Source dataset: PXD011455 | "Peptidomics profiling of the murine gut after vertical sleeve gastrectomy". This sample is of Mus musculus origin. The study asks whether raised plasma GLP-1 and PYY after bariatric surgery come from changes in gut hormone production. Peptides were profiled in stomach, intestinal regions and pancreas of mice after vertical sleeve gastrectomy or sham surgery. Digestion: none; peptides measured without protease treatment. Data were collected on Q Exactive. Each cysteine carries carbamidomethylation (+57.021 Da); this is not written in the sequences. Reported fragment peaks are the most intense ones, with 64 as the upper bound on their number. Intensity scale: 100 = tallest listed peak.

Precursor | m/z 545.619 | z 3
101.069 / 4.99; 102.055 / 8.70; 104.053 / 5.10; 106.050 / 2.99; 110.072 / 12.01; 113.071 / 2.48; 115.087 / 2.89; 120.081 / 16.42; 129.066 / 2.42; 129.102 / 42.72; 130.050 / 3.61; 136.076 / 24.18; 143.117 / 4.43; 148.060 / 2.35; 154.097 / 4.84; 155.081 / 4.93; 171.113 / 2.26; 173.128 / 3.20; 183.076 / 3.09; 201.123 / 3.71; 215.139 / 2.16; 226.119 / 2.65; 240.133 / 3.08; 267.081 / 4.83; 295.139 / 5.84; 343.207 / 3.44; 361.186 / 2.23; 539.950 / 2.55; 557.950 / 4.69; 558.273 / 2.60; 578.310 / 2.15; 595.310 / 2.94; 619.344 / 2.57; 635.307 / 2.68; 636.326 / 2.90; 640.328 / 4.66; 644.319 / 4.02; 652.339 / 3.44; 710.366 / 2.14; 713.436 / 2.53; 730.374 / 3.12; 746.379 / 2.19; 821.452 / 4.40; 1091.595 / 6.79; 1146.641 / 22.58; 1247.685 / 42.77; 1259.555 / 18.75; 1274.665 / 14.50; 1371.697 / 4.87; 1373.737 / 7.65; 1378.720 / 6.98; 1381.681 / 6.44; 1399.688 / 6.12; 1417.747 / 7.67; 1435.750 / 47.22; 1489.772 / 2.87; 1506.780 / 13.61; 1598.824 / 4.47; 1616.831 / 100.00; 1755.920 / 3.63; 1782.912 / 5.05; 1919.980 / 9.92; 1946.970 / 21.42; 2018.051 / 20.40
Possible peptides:
* QAGMTGYGRPRQIIS (99%)
PTMs: none | Explained intensity: 32% | Bonds covered: 7 of 14 | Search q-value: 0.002 | From protein: Transgelin (Tagln, P37804) | Protein positions: 187-201 | Order taken from the database: G6-R9, P10-I14
Explained peaks:
- immonium M, 104.053
- y1, 106.050
- immonium Y, 136.076
- b2-NH3, 183.076
- y2-H2O, 201.123
- prec-NH3+++, 539.950
- y6, 713.436
- y10, 1146.641
- y11, 1247.685
- y12, 1378.720
- b13-NH3, 1399.688
- y13-H2O, 1417.747
- y13, 1435.750
- y14-NH3, 1489.772
- y14, 1506.780